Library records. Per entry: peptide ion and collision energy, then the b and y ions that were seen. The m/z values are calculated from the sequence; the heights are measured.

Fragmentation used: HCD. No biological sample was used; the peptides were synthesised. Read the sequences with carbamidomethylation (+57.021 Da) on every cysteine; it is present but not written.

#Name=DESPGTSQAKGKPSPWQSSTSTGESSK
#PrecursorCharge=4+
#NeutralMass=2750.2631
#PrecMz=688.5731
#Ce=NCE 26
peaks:
147.113;1 y1
234.145;1 y2
245.077;46 b2
321.177;2 y3
332.109;14 b3
507.241;2 y5
608.289;2 y6
691.315;3 y13++
695.321;5 y7
715.335;1 b21+++
722.354;3 y21+++
734.357;2 b15++
756.036;2 y22+++
775.044;9 y23+++
783.358;2 y15++
796.368;5 y8
807.394;100 y24+++
836.405;85 y25+++
847.405;9 y16++
875.916;2 y17++
879.419;2 y26+++
883.400;6 y9
970.432;9 y10
975.482;2 y19++
1083.027;3 y21++
1098.491;3 y11

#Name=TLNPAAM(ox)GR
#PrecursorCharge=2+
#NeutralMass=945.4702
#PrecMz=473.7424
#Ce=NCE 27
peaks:
215.139;46 b2
232.140;3 y2
261.129;1 y5++
309.655;38 y6++
329.182;15 b3
366.677;33 y7++
379.176;3 y3
450.213;10 y4
521.250;10 y5
618.303;100 y6
732.346;58 y7

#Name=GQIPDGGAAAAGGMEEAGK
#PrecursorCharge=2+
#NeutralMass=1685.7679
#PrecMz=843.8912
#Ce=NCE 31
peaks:
147.113;3 y1
186.087;100 b2
204.134;9 y2
275.171;11 y3
299.171;7 b3
404.214;6 y4
533.257;7 y5
664.297;3 y6
694.809;56 y16++
721.319;9 y7
751.351;9 y17++
778.340;36 y8
849.377;32 y9
920.414;33 y10
991.451;27 y11
1062.488;9 y12
1119.510;7 y13
1176.531;23 y14
1291.558;14 y15
1388.611;65 y16

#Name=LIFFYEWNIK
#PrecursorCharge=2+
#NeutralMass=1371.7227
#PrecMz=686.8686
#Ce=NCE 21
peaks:
147.113;7 y1
227.175;66 b2
260.197;5 y2
374.244;32 b3
426.716;2 y6++
521.312;9 b4
560.319;9 y4
573.785;43 y8++
630.327;2 y9++
684.376;3 b5
689.362;15 y5
813.418;4 b6
852.425;42 y6
999.497;43 b7
1146.562;100 y8
1226.625;3 b9
1259.646;3 y9

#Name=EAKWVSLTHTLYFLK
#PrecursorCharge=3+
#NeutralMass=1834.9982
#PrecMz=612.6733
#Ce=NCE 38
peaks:
147.113;100 y1
201.087;4 b2
204.136;3 y3++
260.197;47 y2
329.182;8 b3
407.265;26 y3
461.263;19 y7++
511.787;12 y8++
515.261;25 b4
526.780;6 b9++
570.329;28 y4
577.304;12 b10++
611.845;16 y10++
614.330;8 b5
633.846;3 b11++
683.413;20 y5
701.362;11 b6
754.419;6 y12++
784.460;49 y6
814.446;3 b7
915.493;13 b8
921.519;27 y7
1022.567;18 y8
1222.683;14 y10
1321.751;6 y11

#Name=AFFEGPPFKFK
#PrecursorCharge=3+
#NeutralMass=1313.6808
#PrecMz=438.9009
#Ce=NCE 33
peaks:
147.113;19 y1
219.113;33 b2
294.181;25 y2
382.229;25 y6++
410.739;29 y7++
422.276;18 y3
475.261;14 y8++
548.795;11 y9++
569.345;18 y4
666.397;93 y5
763.450;43 y6
820.472;100 y7
949.514;35 y8

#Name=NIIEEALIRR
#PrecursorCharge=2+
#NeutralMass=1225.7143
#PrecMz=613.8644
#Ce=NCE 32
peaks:
175.119;77 y1
228.134;100 b2
314.716;19 y5++
331.220;8 y2
341.218;25 b3
379.238;38 y6++
443.759;10 y7++
444.304;6 y3
470.261;9 b4
500.301;53 y8++
556.843;20 y9++
557.388;6 y4
599.304;7 b5
628.425;28 y5
670.341;8 b6
757.468;20 y6
783.425;4 b7
886.510;35 y7
896.509;2 b8
999.595;36 y8
1052.610;28 b9

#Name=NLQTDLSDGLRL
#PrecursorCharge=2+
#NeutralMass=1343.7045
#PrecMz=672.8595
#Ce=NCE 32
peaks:
132.102;1 y1
228.134;22 b2
288.203;7 y2
356.193;23 b3
401.287;1 y3
457.241;3 b4
458.309;39 y4
559.296;3 y10++
572.267;2 b5
573.336;15 y5
660.367;46 y6
773.452;37 y7
888.479;39 y8
989.526;100 y9
1117.585;67 y10

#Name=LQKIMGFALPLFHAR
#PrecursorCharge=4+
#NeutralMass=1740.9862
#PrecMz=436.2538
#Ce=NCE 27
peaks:
175.119;4 y1
192.111;4 y3++
242.150;10 b2
246.156;6 y2
265.645;4 y4++
322.187;2 y5++
357.875;2 y9+++
370.245;3 b3
370.714;100 y6++
383.215;17 y3
427.256;16 y7++
445.252;4 b8++
462.774;6 y8++
483.329;6 b4
500.955;9 y13+++
501.794;2 b9++
530.283;34 y4
536.309;2 y9++
543.641;3 y14+++
550.320;1 b10++
564.819;7 y10++
630.340;5 y11++
643.367;13 y5
671.391;3 b6
686.882;2 y12++
740.420;83 y6
818.459;2 b7
853.504;5 y7
889.496;8 b8
924.541;3 y8
1002.581;2 b9

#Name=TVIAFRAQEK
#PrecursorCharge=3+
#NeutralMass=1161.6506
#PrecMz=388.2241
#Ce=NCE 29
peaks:
147.113;18 y1
201.123;26 b2
276.155;5 y2
389.714;9 y6++
425.233;48 y7++
475.251;3 y4
481.775;100 y8++
531.309;8 y9++
631.352;4 y5
778.421;31 y6
849.458;58 y7
962.542;2 y8

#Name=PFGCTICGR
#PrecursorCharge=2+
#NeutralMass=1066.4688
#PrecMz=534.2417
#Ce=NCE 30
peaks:
175.119;3 y1
232.140;3 y2
245.128;17 b2
302.150;7 b3
383.670;3 y6++
392.171;8 y3
462.181;4 b4
485.715;4 y8++
505.255;7 y4
606.303;16 y5
766.333;11 y6
823.355;100 y7
970.423;50 y8